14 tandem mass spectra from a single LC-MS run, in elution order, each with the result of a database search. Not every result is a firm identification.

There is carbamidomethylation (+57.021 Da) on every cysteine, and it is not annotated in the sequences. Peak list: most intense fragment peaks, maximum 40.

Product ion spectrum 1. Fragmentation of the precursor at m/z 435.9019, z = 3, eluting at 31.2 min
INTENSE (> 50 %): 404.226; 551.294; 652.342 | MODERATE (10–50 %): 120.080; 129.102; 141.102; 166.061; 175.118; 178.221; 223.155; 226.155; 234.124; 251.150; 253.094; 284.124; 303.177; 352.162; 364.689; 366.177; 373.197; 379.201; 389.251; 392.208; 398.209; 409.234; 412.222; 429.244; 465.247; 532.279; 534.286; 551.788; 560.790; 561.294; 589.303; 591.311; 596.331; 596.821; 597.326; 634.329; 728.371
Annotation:
175.118  y1
303.177  y2
404.226  y3
551.294  y4
652.342  y5
589.303  y9++
226.155  b2
412.222  b4
634.329  y5-H2O
284.124  PGE internal
120.080  imm(F)
Proposed peptides: {"KPGEK[GG]TFTQR": "99%"}
Formula: C56H92N18O18 | Calculated monoisotopic mass: 1304.6837 Da

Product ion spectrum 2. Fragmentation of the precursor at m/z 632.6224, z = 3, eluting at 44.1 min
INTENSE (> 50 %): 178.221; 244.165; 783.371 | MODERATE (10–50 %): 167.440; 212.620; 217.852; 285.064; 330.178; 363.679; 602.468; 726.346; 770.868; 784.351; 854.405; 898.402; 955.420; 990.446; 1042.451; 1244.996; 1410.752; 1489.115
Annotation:
244.165  y2
898.402  y8
955.420  y9
1042.451  y10
330.178  b2
726.346  b8
363.679  b8++
783.371  b9
854.405  b10
Proposed peptides: {"K[GG]SPGGAGGGASGDGGFYDPK": "90%"}
Formula: C80H118N24O30 | Calculated monoisotopic mass: 1894.8446 Da

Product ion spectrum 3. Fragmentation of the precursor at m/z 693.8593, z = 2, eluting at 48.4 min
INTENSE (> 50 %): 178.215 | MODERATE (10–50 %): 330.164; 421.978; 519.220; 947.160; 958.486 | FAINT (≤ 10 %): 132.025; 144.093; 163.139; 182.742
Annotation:
958.486  y7
330.164  b3
Proposed peptides: {"TDLVPEEDVK[GG]K": "55%"}

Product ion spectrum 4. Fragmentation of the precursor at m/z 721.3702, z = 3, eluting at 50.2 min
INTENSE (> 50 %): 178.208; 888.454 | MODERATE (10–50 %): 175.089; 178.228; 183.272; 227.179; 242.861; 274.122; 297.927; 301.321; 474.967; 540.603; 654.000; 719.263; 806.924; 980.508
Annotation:
806.924  y12++
888.454  y13++
980.508  y15++
274.122  b3
175.089  a2
Proposed peptides: {"AMAIYK[GG]QSQHMTEVVRR": "90%"}
Formula: C91H152N30O27S2 | Calculated monoisotopic mass: 2161.0885 Da

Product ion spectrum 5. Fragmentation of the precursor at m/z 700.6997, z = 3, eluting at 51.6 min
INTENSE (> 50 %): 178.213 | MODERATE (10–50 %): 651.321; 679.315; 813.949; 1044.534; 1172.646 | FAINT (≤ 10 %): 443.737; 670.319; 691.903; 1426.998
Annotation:
1044.534  y8
1172.646  y9
691.903  y11++
813.949  y13++
Proposed peptides: {"SGSNQPFPIKPLSESK[GG]NR": "60%"}

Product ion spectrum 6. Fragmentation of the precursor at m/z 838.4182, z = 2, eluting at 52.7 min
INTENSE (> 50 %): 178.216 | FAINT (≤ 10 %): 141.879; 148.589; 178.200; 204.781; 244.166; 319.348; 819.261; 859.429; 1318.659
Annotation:
244.166  y2
859.429  y7
1318.659  y12
Proposed peptides: {"K[GG]DSSSVVEWTQAPK": "60%"}

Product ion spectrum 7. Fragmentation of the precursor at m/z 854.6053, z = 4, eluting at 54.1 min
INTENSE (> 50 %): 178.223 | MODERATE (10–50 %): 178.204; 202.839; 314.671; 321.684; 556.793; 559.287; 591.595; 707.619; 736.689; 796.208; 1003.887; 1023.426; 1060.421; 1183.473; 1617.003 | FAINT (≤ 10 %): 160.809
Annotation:
559.287  y5
1023.426  y9
1183.473  y10
1003.887  b17++
1060.421  b18++
Proposed peptides: {"KK[GG]DKDDDGGEDDDANCNLICGDEYGPETR": "20%", "K[GG]KDKDDDGGEDDDANCNLICGDEYGPETR": "20%", "KKDK[GG]DDDGGEDDDANCNLICGDEYGPETR": "20%"}
These differ only in where the modification sits.

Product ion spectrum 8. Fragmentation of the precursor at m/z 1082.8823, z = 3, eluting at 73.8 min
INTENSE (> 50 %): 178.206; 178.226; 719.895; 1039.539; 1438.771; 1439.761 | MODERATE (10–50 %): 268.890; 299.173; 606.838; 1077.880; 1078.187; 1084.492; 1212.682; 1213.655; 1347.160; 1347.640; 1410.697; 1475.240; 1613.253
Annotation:
1212.682  y9
606.838  y9++
1438.771  y11
719.895  y11++
1410.697  y22++
299.173  b3
Proposed peptides: {"NALKQETEVELYNEFPEPIK[GG]LDKNDR": "35%", "NALKQETEVELYNEFPEPIKLDK[GG]NDR": "25%"}
These differ only in where the modification sits.

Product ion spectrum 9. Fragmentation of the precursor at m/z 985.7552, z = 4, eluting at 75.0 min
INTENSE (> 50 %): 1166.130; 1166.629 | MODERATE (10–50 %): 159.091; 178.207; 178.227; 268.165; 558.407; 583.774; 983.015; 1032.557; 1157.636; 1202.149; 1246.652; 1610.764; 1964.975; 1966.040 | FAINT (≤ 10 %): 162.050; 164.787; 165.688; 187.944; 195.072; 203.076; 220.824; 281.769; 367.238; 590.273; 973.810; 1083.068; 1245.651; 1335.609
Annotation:
1245.651  y10
983.015  y17++
1032.557  y18++
1166.130  y21++
583.774  b11++
1335.609  b13-NH3
268.165  PAV internal
367.238  PAVV internal
159.091  imm(W)
1166.629  y21++ 13C
1246.652  y10 13C
Proposed peptides: {"INNAHTIGCNAVSWAPAVVPGSLIDHPSGQKPNYIK[GG]": "30%", "INNAHTIGCNAVSWAPAVVPGSLIDHPSGQK[GG]PNYIK": "30%"}
These differ only in where the modification sits.

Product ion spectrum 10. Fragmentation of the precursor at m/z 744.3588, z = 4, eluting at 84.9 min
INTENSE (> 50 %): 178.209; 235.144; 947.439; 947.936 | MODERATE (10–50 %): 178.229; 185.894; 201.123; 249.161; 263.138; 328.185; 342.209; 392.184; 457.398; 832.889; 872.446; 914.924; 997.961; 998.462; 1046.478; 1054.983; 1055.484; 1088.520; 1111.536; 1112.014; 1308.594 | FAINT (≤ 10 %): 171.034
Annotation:
872.446  y7
1088.520  y9
1308.594  y11
947.439  y15++
997.961  y16++
1054.983  y17++
263.138  b2
832.889  y13-NH3++
1046.478  y17-NH3++
235.144  a2
328.185  VDL internal
392.184  DLY internal
947.936  y15++ 13C
998.462  y16++ 13C
1055.484  y17++ 13C
Proposed peptides: {"YVVDLYLNTPDK[GG]MGYDTPLHFACK": "90%"}
Formula: C135H200N32O40S2 | Calculated monoisotopic mass: 2973.4041 Da

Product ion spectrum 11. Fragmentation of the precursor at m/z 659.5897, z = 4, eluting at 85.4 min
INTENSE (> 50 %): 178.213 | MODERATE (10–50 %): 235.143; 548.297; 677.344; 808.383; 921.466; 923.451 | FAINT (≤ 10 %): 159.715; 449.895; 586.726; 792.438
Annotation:
548.297  y3
677.344  y4
808.383  y5
921.466  y6
235.143  a2
Proposed peptides: {"VYAFLHIPVQSASDSVLMEMK[GG]R": "60%"}

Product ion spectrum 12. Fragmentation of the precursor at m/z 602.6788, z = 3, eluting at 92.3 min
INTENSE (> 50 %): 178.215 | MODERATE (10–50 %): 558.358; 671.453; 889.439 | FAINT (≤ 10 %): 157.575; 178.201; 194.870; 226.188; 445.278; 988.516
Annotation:
445.278  y5
558.358  y6
671.453  y7
889.439  b7
988.516  b8
Proposed peptides: {"MK[GG]LSSLDVFIIGAVAK": "90%"}
Formula: C82H140N20O23S | Calculated monoisotopic mass: 1805.0121 Da

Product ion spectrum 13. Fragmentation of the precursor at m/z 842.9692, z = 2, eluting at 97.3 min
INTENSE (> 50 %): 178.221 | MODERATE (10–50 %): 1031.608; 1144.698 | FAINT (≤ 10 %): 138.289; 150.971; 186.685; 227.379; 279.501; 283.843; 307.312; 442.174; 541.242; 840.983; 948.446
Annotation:
1031.608  y8
1144.698  y9
442.174  b4
541.242  b5
Proposed peptides: {"[Gln->pyro-Glu]-QAVCVLIEK[GG]LSLSK": "55%"}

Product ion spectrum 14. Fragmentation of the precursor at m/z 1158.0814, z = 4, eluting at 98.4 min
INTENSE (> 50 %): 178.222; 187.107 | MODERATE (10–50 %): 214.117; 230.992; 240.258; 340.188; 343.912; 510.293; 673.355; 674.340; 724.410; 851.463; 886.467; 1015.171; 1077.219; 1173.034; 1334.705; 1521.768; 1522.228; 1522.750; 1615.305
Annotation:
187.107  y2
851.463  y8
1334.705  y12
214.117  b2
886.467  b8
340.188  PEI internal
510.293  PEIAV internal
673.355  PEIAVY internal
Proposed peptides: {"NVPEIAVYPAFEAPPQYVLPTYEM[Oxidation]AVK[GG]M[Oxidation]PEKEPPPPYLPA": "50%", "NVPEIAVYPAFEAPPQYVLPTYEM[Oxidation]AVKM[Oxidation]PEK[GG]EPPPPYLPA": "10%"}
These differ only in where the modification sits.

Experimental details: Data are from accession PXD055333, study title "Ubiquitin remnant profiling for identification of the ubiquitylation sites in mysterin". The biological material was derived from Homo sapiens. Sample details: strain: HEK293T; material: cells; genotype: mysterin ATPase mutant (K2426A/K2775A) overexpression; extract: K-ε-GG ubiquitin remnant peptide enrichment. Protein digestion was performed with trypsin. Fragmentation by HCD; spectra measured on Orbitrap Fusion Lumos.